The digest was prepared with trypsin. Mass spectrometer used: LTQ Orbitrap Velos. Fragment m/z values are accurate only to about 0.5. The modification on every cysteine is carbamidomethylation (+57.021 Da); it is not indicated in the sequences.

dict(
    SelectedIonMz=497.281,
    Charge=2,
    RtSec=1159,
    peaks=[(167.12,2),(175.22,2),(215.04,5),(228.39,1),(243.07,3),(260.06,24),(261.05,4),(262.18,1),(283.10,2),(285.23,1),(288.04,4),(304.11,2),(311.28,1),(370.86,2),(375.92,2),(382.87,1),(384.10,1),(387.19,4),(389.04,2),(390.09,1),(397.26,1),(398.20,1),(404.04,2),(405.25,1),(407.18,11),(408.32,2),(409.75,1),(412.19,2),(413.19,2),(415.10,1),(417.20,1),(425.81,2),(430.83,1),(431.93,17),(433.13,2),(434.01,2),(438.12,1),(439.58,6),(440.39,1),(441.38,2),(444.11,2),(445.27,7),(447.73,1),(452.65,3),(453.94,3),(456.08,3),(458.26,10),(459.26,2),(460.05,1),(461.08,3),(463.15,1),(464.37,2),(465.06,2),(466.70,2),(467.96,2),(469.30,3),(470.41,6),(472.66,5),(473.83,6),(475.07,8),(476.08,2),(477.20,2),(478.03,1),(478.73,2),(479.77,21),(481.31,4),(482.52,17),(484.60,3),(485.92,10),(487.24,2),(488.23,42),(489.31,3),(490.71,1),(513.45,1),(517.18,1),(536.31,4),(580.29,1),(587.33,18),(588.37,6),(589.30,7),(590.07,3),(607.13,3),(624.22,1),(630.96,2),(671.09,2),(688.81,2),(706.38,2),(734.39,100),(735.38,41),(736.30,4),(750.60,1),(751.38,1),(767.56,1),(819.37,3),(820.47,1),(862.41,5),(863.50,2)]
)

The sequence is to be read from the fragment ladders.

Precursor at m/z 497.281 and 2+, hence neutral mass 992.547 Da.

y ladder (C-terminus first), start = water + proton (19.018):
y 387.19: +368.17 = unidentified residues
y 458.26: +71.07 = A
y 587.33: +129.07 = E
y 734.39: +147.06 = F
y 862.41: +128.02 = K/Q
The last y ion falls 131.14 short of MH+, which corresponds to M

For the b series, read from the N-terminus and start from a proton (1.007):
b2 260.06: +259.05 = possibly C(+57.02) + V, or K/Q + M
b3 407.18: +147.12 = F
b4 536.31: +129.13 = E
b 819.37: +283.06 = possibly P + W
The whole peptide (MH+ - H2O) lies 156.17 above the last b ion, matching R

From b 819.37, y 387.19 and the neutral mass: 212.00 = possibly D + P, or L/I + V

So far the sequence reads M(K/Q)FEA<gap 212.00>R, with masses in place of the unread parts.

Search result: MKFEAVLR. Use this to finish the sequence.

- VL: calculated 212.152, observed 212.00
The peptide's calculated mass is 992.548 Da.

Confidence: very strong
Labelled peaks:
* 387.19 = y3 +VLR
* 458.26 = y4 +A
* 587.33 = y5 +E
* 734.39 = y6 +F
* 862.41 = y7 +K
* 431.93 = y7^2+
* 260.06 = b2 +MK
* 407.18 = b3 +F
* 536.31 = b4 +E
* 819.37 = b7 +AVL
* 243.07 = b2-NH3
* 589.30 = b5-H2O
* 488.23 = parent-H2O^2+
* 408.32 = b3 isotope
* 459.26 = y4 isotope
* 588.37 = y5 isotope
* 735.38 = y6 isotope
* 820.47 = b7 isotope
* 863.50 = y7 isotope